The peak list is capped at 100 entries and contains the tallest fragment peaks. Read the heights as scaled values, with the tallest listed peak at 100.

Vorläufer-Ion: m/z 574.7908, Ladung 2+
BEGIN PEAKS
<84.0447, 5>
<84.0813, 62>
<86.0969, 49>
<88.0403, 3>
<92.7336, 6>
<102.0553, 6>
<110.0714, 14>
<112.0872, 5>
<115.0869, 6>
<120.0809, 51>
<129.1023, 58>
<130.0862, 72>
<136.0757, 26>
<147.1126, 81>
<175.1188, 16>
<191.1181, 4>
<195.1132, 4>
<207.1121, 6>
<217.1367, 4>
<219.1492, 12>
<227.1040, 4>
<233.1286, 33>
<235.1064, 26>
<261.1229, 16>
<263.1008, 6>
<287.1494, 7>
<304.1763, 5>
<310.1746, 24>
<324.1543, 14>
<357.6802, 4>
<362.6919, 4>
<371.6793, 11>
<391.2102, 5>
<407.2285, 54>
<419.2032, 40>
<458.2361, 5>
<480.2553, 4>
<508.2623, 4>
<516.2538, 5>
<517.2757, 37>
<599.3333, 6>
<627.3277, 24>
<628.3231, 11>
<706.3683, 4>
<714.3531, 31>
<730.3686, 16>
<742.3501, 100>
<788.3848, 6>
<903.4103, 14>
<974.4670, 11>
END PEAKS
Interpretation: DFRPPEPYK 0.99
Modified residues: none; Formula: C54H77N13O15; Share of listed intensity explained: 79%; Cleavages seen: 7 of 8; Precursor neutral mass: 1147.567 Da; Residues whose order the peaks leave open: P5-E6
Matched peaks:
mz,ion
84.04,Imm-E-H2O
84.08,Imm-K-NH3
88.04,a1
102.06,Imm-E
112.09,Imm-R-NH3
120.08,Imm-F
129.10,y1-H2O
130.09,y1-NH3
136.08,Imm-Y
147.11,y1
195.11,int(PP)
227.10,int(PE)
233.13,int(PY-CO)
235.11,a2
261.12,int(PY)
263.10,b2
304.18,int(FR)
310.17,y2
324.15,int(PPE)
371.68,b6²⁺
391.21,a3
407.23,y3
419.20,b3
480.26,int(RPPE)
516.25,b4
517.28,y8²⁺
714.35,a6
730.37,y6
742.35,b6

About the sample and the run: Protein cleavage by trypsin. MS used: Q Exactive.